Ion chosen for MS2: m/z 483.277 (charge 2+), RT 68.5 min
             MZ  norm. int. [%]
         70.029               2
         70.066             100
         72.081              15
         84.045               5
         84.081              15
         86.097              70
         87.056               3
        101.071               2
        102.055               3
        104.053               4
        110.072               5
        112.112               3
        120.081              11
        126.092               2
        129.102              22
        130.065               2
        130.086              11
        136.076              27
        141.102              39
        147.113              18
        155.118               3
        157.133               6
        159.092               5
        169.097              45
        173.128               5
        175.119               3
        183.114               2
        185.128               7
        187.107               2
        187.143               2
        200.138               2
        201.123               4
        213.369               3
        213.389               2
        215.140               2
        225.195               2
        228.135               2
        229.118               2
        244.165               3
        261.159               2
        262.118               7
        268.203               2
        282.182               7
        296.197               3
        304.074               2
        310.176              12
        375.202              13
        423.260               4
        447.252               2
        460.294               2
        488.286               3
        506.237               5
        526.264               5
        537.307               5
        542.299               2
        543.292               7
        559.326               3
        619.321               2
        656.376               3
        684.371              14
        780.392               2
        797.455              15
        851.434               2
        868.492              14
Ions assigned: [(70.066, "Imm-P"), (86.097, "Imm-L/I"), (169.097, "b2"), (141.102, "a2"), (136.076, "Imm-Y"), (129.102, "y1-H2O"), (147.113, "y1"), (84.081, "Imm-K-NH3"), (797.455, "y6"), (684.371, "y5"), (868.492, "y7"), (375.202, "int IFN"), (310.176, "y2"), (120.081, "Imm-F"), (130.086, "y1-NH3"), (282.182, "b3"), (262.118, "int FN"), (543.292, "b5"), (185.128, "int AI"), (157.133, "int AI-CO"), (526.264, "b5-NH3"), (537.307, "y4"), (423.260, "y3"), (87.056, "Imm-N"), (488.286, "int IFNL"), (656.376, "b6"), (228.135, "int NL"), (261.159, "int IF"), (200.138, "int NL-CO")]
Top hit: PAIFNLYK
Confidence: 0.99
Calculated monoisotopic mass: 964.5382 Da | Matched intensity: 81% | Backbone bonds with an ion: 7 of 7 | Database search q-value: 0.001 | Source protein: Glucose-6-phosphate 1-dehydrogenase (zwf, A0A1H4TD59) | Protein positions: 25-32 | Measured neutral mass: 964.539 Da

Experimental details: The origin of the sample is Maribacter sp. MAR_2009_72. The study asks how particle-associated Maribacter strains degrade laminarin without a canonical polysaccharide utilization locus. Maribacter sp. MAR_2009_72 was grown on limiting casamino acids alone or with added laminarin, glucose or galactose, in triplicate cultures, and whole-cell proteomes were compared. Sample conditions: strain: MAR_2009_72 (DSM 29384); material: cells; medium: HaHa_100V with 0.3 g/L casamino acids; treatment: galactose; dose: 2 g/L; time: harvest at OD600 0.25. Cleaved with trypsin. Acquisition details: instrument Q Exactive HF, fragmentation HCD.